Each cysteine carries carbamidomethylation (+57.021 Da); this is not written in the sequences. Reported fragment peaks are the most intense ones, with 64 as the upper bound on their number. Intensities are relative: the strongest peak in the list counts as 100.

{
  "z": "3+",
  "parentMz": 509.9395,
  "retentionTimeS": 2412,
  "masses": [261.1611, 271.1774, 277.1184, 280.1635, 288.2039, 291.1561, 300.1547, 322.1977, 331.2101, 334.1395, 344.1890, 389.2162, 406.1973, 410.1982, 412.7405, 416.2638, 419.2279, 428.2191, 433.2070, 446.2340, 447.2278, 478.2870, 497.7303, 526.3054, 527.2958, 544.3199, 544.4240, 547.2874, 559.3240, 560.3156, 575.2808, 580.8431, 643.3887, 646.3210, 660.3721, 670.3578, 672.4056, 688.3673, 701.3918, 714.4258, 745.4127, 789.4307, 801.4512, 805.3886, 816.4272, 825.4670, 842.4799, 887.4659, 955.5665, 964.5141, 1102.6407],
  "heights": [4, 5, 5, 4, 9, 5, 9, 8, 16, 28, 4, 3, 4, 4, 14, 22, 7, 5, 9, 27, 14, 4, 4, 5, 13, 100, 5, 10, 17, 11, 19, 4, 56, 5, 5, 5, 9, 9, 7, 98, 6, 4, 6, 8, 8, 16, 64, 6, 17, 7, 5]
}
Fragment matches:
331.21: y3
446.23: y4
559.32: y5
280.16: y5++
672.41: y6
801.45: y7
964.51: y8
433.21: b4-H2O
Assignment: SYSIIYELIDGVR [90%]
Mods: none; Calculated mass: 1526.7981 Da; Precursor mass error: -0.9 ppm; Bond coverage: 6 of 12; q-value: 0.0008; Protein match: Translation initiation factor IF-2 (infB, Q1DAM6); Measured neutral mass: 1526.797 Da; Residues whose order the peaks leave open: S1-I5, G11-R13

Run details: The sample was obtained from Myxococcus xanthus. Cells with biotin 100 µM and cephalexin 35 µg/ml for 4 h; RIPA lysis, streptavidin bead enrichment, on-bead trypsin digest, C18 desalting; nanoLC C18 40 min gradient, Orbitrap Exploris 480, data-dependent acquisition. Sample details: material: cells; treatment: biotin 100 µM and cephalexin 35 µg/ml; time: 4 h; medium: 1% CTT liquid medium; extract: streptavidin enrichment of biotinylated proteins, on-bead tryptic digest. Digest: trypsin. Tandem mass spectra were obtained on Orbitrap Exploris 480 by means of HCD fragmentation.